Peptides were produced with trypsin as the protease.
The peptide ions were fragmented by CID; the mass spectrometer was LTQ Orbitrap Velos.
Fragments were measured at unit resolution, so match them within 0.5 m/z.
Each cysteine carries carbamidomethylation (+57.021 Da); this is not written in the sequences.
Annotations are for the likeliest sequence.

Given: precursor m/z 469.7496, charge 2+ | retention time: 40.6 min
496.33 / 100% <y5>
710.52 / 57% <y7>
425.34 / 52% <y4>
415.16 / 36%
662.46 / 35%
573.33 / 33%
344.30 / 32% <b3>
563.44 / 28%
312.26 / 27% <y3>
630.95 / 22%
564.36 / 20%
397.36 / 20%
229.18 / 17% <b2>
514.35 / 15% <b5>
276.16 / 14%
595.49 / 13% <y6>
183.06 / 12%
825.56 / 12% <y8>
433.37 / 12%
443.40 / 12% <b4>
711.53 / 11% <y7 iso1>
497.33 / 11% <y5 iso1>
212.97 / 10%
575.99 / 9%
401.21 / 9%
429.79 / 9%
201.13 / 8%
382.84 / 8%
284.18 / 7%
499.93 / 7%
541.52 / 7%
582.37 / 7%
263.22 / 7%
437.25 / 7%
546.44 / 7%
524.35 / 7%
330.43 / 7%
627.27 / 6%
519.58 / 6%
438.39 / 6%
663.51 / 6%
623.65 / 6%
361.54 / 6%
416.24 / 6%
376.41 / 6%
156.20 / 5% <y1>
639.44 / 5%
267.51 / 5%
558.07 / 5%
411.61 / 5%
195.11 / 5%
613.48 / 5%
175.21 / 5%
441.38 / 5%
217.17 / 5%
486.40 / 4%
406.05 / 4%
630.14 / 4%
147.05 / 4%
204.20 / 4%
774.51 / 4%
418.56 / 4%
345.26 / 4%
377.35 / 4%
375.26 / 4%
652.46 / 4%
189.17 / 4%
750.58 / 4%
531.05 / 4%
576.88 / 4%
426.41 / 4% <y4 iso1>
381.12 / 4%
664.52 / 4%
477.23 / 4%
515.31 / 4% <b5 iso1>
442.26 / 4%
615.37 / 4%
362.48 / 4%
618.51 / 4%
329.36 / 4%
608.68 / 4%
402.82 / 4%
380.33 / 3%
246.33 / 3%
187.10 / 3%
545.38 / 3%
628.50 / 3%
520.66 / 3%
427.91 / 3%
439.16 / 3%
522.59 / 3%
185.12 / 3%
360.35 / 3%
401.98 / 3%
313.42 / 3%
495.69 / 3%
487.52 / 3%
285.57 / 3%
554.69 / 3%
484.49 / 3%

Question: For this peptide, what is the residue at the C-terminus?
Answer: The residue is histidine (H).

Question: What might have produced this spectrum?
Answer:
1) IDDVAIVGH [99%]

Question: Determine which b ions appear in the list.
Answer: b2, b3, b4 and b5.

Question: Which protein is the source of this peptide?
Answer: Profilin (PFN3, K4IWU4), residues 17 to 25.

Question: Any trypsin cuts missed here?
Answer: No.

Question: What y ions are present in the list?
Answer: y1, y3, y4, y5, y6, y7 and y8.